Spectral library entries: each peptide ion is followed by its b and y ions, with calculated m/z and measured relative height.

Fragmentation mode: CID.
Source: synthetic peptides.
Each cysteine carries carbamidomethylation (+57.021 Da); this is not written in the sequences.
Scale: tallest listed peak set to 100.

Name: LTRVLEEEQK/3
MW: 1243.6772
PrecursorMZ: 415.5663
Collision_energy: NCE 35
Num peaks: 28
138.089 1 y2^2
147.113 3 y1
186.124 1 b3^2
215.139 8 b2
235.658 2 b4^2
267.132 2 y4^2
275.171 11 y2
292.200 13 b5^2
331.653 4 y5^2
356.721 22 b6^2
371.240 5 b3
388.195 8 y6^2
404.214 24 y3
421.243 2 b7^2
437.729 1 y7^2
470.309 14 b4
485.764 12 b8^2
515.780 42 y8^2
533.257 36 y4
549.793 5 b9^2
566.304 100 y9^2
583.393 21 b5
662.299 32 y5
712.435 7 b6
775.383 2 y6
841.478 1 b7
874.452 1 y7
970.520 1 b8

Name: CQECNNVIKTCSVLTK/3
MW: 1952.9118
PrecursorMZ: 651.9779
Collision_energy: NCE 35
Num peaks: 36
248.160 5 y2
274.176 1 y5^2
289.096 7 b2
361.245 2 y3
418.139 4 b3
460.313 4 y4
468.763 13 y8^2
525.305 7 y9^2
547.345 5 y5
578.170 4 b4
624.279 7 b10^2
631.860 5 y11^2
688.882 10 y12^2
692.213 2 b5
704.294 3 b11^2
707.376 5 y6
747.810 3 b12^2
768.897 41 y13^2
797.345 1 b13^2
806.256 4 b6
808.423 17 y7
833.419 100 y14^2
853.887 4 b14^2
897.448 3 y15^2
904.410 6 b15^2
905.324 5 b7
936.518 7 y8
1018.408 4 b8
1049.602 5 y9
1146.503 2 b9
1148.671 1 y10
1247.551 1 b10
1262.714 1 y11
1376.757 1 y12
1407.581 1 b11
1494.613 1 b12

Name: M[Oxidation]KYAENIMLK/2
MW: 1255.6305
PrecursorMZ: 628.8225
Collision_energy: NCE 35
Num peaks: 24
260.197 20 y2
276.138 17 b2
320.144 4 b5^2
374.207 3 y6^2
377.165 1 b6^2
391.237 11 y3
433.707 3 b7^2
439.201 24 b3
491.257 1 y8^2
499.228 5 b8^2
504.321 3 y4
510.238 5 b4
555.305 9 y9^2
555.770 9 b9^2
618.364 14 y5
639.281 4 b5
747.407 18 y6
753.324 3 b6
818.444 68 y7
866.408 10 b7
981.507 100 y8
997.448 90 b8
1109.602 4 y9
1110.532 19 b9

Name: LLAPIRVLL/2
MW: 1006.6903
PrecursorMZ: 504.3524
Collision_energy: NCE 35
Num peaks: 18
227.175 17 b2
245.186 12 y2
250.681 1 y4^2
298.213 14 b3
307.223 2 y5^2
344.254 3 y3
355.750 6 y6^2
382.263 18 b7^2
391.268 26 y7^2
395.265 4 b4
438.805 100 b8^2
447.810 14 y8^2
613.440 1 y5
664.450 1 b6
710.492 30 y6
763.519 14 b7
781.529 22 y7
876.603 27 b8